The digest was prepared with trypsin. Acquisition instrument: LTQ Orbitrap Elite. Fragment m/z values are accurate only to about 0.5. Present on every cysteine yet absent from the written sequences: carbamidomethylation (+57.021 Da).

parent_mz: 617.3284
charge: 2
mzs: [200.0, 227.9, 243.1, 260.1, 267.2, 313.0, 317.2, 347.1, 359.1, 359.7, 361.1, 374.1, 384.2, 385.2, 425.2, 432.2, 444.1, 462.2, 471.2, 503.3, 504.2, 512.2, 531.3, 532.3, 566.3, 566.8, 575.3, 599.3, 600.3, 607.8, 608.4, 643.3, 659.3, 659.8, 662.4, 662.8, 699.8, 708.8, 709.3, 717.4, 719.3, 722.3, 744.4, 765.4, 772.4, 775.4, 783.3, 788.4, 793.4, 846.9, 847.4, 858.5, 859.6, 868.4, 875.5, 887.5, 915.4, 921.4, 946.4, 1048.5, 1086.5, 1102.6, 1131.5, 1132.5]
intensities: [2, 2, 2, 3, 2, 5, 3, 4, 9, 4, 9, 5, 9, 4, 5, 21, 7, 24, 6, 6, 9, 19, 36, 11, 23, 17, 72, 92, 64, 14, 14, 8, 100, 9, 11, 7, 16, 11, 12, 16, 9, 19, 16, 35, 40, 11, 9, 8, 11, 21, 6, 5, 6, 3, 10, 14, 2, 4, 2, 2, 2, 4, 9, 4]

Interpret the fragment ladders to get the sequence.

Precursor m/z 617.3284 at 2+ works out to 1232.642 Da neutral mass.

Series: y; read from: C-terminus; start: water plus a proton (19.018):
y2 260.1: +241.1 = perhaps K/Q + L/I (order unknown)
y3 347.1: +87.0 = S
y4 462.2: +115.1 = D
y5 575.3: +113.1 = L/I
y6 722.3: +147.0 = F
y7 793.4: +71.1 = A
y8 921.4: +128.0 = K/Q
Last y ion to MH+: 312.2 = a mass that would fit R + R

b ions, from the N-terminus, starting at a proton (1.007):
b2 200.0: +199.0 = perhaps A + K/Q (order unknown)
b3 313.0: +113.0 = L/I
b5 512.2: +199.2 = perhaps A + K/Q (order unknown)
b6 659.3: +147.1 = F
b7 772.4: +113.1 = L/I
b8 887.5: +115.1 = D
b10 1102.6: +215.1 = perhaps K/Q + S, or N + T (order unknown)
How far from the last b ion to MH+ minus water? 113.0 = L/I

From b 1102.6, y 260.1 and the neutral mass: 128.0 = K/Q

These singly charged ions give only part of the sequence: (199.0 Da)L(K/Q)AFLDS(K/Q)L. I and L are not distinguished.

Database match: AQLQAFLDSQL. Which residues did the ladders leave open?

- AQ: calculated 199.096, observed 199.0
The peptide's calculated mass is 1232.640 Da.

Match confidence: 0.99
Identified fragments: b2+ at 200.0 | y2-NH3+ at 243.1 | y2+ at 260.1 | b3+ at 313.0 | y3+ at 347.1 | y4-H2O+ at 444.1 | y4+ at 462.2 | b5+ at 512.2 | y5+ at 575.3 | parent-H2O++ at 608.4 | b6+ at 659.3 | y6+ at 722.3 | b7+ at 772.4 | y7-H2O+ at 775.4 | y7+ at 793.4 | a8+ at 859.6 | b8+ at 887.5 | y8+ at 921.4 | b10+ at 1102.6